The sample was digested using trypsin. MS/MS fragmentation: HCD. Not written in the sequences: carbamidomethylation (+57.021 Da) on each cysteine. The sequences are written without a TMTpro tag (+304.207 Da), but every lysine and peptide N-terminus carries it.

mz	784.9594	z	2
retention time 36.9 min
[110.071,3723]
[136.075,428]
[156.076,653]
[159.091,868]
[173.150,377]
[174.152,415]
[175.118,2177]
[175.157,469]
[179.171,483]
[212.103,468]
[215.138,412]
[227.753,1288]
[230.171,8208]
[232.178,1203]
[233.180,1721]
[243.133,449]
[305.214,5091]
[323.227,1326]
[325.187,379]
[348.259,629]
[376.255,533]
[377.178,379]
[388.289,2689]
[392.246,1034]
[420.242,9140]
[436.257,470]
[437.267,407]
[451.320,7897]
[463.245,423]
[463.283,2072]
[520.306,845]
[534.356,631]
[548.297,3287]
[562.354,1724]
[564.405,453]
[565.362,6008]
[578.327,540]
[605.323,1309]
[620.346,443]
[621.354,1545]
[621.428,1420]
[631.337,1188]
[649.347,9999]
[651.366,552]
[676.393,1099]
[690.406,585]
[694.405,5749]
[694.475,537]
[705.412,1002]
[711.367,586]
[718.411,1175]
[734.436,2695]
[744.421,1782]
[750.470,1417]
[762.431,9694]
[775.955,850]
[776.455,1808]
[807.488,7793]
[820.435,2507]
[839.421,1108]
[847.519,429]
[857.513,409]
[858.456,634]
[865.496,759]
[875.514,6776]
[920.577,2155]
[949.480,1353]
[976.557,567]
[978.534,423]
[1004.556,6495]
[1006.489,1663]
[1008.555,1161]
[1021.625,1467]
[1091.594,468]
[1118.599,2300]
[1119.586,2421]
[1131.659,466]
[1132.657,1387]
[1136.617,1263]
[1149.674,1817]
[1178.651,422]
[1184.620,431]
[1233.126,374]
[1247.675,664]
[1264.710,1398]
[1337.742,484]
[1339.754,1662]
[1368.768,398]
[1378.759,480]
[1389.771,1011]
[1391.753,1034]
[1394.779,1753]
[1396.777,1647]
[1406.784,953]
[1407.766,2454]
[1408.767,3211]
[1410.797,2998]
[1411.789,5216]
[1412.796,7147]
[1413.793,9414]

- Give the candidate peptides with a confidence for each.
  DQTILENK
Confidence: 99%
Runners-up: -

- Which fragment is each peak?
  int TI: 215.14
int LE: 243.13
cleaved tag: 305.21
a1: 392.25
b1: 420.24
y1: 451.32
a2: 520.31
b2: 548.30
y2: 565.36
a3: 621.35
b3-H2O: 631.34
b3: 649.35
y3-H2O: 676.39
y3: 694.41
a4: 734.44
b4-H2O: 744.42
b4: 762.43
precursor-H2O²⁺: 775.96
y4: 807.49
a5: 847.52
b5: 875.51
y5: 920.58
a6: 976.56
b6: 1004.56
y6: 1021.63
b7: 1118.60
y7-H2O: 1131.66
y7-NH3: 1132.66
y7: 1149.67

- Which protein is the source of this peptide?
  Coiled-coil domain-containing protein 14 (CCDC14, Q49A88), residues 577 to 584.